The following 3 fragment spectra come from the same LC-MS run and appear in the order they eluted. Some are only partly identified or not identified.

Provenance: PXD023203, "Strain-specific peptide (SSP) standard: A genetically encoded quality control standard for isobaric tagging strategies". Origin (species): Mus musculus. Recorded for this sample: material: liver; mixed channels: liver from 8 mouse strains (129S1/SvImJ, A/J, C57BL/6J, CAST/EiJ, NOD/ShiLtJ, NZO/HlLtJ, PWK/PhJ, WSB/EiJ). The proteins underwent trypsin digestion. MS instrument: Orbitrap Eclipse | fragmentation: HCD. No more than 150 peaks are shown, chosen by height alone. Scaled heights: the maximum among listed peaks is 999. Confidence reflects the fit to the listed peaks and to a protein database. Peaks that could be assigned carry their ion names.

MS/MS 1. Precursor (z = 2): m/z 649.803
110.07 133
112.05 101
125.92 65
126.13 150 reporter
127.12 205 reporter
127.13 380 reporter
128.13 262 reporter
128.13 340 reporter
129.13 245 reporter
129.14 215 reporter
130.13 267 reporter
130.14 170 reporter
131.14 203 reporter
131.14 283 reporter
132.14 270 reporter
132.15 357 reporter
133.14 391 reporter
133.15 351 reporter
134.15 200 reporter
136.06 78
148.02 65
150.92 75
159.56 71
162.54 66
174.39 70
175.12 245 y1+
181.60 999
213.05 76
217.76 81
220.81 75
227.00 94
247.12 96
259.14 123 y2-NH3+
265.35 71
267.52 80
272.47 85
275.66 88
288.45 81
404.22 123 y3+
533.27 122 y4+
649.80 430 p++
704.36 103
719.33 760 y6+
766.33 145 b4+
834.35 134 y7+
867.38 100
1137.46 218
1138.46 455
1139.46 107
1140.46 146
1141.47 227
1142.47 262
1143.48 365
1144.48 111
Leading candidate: (tmtpro)-C(cam)DGEEQTR
Assignment confidence: 85%
Alternatives: other (15%)

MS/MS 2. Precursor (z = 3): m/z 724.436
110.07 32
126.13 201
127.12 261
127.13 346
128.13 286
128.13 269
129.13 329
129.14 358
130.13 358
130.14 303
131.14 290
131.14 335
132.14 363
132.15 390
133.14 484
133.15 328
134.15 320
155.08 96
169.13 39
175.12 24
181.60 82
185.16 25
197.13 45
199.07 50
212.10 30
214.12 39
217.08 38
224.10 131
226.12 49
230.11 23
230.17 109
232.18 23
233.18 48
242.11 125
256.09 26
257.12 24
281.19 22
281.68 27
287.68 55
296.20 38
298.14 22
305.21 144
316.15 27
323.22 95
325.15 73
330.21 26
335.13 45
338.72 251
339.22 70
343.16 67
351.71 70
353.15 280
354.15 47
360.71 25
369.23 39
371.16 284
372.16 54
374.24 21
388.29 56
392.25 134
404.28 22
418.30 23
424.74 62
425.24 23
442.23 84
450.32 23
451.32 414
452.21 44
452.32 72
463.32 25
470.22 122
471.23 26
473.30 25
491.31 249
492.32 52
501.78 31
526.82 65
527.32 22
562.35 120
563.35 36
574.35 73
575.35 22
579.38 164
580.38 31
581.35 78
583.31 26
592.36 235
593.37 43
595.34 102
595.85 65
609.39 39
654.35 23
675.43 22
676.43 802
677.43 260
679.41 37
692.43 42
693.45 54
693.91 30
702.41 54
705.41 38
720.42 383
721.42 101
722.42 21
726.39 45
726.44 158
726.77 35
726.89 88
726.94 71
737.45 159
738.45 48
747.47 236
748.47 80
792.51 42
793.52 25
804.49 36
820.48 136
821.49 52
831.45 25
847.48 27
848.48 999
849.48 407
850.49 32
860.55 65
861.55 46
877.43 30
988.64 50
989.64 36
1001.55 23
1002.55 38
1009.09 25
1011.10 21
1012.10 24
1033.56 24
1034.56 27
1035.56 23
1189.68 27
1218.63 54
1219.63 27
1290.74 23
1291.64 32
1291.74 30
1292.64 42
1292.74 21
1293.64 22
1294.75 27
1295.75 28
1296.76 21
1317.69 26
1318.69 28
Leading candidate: no confident match

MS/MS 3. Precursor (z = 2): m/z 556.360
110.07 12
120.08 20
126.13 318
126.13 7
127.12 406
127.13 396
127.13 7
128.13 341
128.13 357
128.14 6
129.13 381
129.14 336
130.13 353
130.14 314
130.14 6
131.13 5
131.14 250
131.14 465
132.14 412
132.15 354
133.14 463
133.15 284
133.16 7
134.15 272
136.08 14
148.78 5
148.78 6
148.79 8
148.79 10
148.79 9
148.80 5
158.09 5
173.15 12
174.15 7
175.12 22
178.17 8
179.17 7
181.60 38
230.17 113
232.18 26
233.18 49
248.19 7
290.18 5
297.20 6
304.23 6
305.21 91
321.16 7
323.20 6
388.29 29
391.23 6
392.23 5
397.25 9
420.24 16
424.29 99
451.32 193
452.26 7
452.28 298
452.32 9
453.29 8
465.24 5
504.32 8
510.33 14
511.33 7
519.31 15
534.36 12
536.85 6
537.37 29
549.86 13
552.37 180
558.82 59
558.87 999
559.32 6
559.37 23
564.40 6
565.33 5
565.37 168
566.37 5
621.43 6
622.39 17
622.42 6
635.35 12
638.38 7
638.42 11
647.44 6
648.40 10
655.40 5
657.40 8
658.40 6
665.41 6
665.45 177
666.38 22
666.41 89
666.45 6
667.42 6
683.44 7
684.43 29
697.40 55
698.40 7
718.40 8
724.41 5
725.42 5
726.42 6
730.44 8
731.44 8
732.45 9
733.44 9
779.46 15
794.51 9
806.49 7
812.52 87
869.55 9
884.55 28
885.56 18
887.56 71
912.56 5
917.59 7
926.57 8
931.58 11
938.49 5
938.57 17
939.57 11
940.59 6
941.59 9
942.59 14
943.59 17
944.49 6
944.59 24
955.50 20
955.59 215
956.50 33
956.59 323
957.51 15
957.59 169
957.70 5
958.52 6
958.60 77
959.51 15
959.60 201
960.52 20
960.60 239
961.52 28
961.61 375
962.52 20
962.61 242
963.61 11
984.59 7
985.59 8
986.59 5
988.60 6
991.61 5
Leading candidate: none found